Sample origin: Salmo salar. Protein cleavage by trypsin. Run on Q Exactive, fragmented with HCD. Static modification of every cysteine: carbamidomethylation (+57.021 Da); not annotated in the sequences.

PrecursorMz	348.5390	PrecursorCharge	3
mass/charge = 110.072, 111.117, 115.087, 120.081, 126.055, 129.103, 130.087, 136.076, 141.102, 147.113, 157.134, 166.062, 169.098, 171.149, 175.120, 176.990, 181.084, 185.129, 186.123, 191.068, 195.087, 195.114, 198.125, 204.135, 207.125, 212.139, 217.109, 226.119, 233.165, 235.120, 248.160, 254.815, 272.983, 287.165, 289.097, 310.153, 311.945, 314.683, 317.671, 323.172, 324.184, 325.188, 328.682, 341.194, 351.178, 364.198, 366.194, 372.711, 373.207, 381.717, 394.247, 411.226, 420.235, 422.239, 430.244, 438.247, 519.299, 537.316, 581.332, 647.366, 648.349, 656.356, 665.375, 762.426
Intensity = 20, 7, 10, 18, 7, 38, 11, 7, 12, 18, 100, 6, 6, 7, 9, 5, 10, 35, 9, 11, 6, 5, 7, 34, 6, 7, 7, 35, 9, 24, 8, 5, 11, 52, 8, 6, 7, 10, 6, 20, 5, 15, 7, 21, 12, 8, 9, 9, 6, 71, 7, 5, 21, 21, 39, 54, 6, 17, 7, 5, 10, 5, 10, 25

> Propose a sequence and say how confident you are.
LAPPQVPHGK
ID confidence: 0.99

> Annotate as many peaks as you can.
* 110.072 = imm. H
* 129.103 = y(1)-18
* 130.087 = y(1)-17
* 141.102 = int(AP-28)
* 147.113 = y(1)
* 157.134 = a(2)
* 169.098 = int(AP)
* 185.129 = b(2)
* 186.123 = y(2)-18
* 195.087 = int(HG)
* 195.114 = int(PP)
* 198.125 = int(PQ-28)
* 204.135 = y(2)
* 207.125 = int(PH-28)
* 226.119 = int(PQ)
* 235.120 = int(PH)
* 254.815 = y(7)^3
* 287.165 = y(8)^3
* 323.172 = int(PPQ)
* 325.188 = int(PQV)
* 341.194 = y(3)
* 373.207 = y(7)-17^2
* 381.717 = y(7)^2
* 420.235 = y(4)-18
* 422.239 = int(PPQV)
* 430.244 = y(8)^2
* 438.247 = y(4)
* 537.316 = y(5)
* 648.349 = y(6)-17
* 656.356 = int(PPQVPH)
* 665.375 = y(6)
* 762.426 = y(7)